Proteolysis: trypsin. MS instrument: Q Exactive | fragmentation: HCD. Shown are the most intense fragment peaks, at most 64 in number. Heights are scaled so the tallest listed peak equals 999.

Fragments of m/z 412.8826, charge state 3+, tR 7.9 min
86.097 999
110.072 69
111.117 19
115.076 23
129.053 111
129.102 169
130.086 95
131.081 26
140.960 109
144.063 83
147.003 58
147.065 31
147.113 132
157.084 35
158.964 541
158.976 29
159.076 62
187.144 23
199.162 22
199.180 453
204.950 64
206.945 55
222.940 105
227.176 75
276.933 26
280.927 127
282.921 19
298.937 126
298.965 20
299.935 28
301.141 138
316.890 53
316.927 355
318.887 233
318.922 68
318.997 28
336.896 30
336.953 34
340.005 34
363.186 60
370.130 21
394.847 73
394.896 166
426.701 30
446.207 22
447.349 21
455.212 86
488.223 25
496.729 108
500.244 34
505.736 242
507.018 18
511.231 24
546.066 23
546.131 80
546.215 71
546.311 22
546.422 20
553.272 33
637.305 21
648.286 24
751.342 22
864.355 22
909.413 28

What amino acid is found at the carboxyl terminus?
K, that is, lysine.

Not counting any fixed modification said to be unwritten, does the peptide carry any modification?
Negative.

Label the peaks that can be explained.
imm L/I 86.097, imm H 110.072, y1-18 129.102, y1-17 130.086, int. TG-28 131.081, y1 147.113, int. TG 159.076, a2 199.180, b2 227.176, y3 363.186, y7(2+) 426.701, y8-18(2+) 446.207, y8(2+) 455.212, y9-18(2+) 496.729, y4 500.244, y9(2+) 505.736, y10-18(2+) 553.272, y5 637.305, y6 751.342, y8 909.413

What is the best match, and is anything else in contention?
IITGTNHHSEK (0.99)

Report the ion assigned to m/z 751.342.
m/z 751.342 is assigned as y6, that is, the last 6 residues (NHHSEK), charge 1+.